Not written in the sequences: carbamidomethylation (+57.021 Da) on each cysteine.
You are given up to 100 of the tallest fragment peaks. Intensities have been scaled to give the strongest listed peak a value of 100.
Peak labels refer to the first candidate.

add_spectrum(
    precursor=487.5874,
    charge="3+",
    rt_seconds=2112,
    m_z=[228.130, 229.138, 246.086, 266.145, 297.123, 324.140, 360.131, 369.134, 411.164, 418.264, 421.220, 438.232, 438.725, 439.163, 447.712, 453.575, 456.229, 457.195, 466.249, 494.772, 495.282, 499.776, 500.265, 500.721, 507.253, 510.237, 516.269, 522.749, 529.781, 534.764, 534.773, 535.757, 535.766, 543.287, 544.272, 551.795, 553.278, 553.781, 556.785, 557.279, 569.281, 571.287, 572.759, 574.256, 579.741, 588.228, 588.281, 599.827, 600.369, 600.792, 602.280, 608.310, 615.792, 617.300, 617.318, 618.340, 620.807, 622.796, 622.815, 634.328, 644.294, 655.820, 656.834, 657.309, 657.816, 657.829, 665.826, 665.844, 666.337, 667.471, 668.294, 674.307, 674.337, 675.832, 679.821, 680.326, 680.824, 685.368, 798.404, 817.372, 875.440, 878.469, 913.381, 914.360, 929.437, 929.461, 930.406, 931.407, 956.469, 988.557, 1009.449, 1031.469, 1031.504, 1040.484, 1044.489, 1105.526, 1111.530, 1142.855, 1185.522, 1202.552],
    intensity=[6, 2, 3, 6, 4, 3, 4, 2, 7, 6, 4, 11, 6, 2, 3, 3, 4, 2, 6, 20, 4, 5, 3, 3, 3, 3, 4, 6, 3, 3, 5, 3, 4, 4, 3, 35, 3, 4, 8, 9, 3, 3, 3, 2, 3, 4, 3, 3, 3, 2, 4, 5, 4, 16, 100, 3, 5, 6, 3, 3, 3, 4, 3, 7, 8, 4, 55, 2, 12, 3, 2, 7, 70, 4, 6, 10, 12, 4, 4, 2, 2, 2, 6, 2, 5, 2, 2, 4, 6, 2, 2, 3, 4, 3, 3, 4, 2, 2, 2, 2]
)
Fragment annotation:
228.130: b_2
360.131: int NMN
418.264: y_4
438.232: y_8 2+
456.229: b_8-NH3 2+
494.772: y_9 2+
516.269: y_5-NH3
543.287: y_10-NH3 2+
551.795: y_10 2+
569.281: b_5-NH3
608.310: y_11-H2O 2+
617.318: y_11 2+
620.807: b_11-NH3 2+
657.829: b_12 2+
665.826: y_12-NH3 2+
674.337: y_12 2+
988.557: y_9
Assignment: LNMNIDRADITGK
ID confidence: secure, 99%
Close rivals: none
Modified residues: none; Elemental formula: C60H105N19O21S; Explained intensity: 50%; Bond coverage: 7 of 12; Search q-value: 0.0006; Protein's organism: Candidatus Lokiarchaeum; Order not shown by the fragments: D6-D9, I10-G12

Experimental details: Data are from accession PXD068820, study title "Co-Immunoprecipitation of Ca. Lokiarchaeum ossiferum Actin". Source organism: Candidatus Lokiarchaeum ossiferum. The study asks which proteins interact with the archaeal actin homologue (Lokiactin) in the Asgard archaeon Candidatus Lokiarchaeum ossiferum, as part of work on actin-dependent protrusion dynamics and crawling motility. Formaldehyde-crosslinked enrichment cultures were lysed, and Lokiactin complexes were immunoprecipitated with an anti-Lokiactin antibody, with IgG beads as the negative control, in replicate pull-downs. Sample conditions: material: formaldehyde-crosslinked cell lysate; treatment: anti-Lokiactin antibody pull-down; extract: immunoprecipitation, on-bead digest. Cleavage enzyme: trypsin. Instrument = timsTOF HT.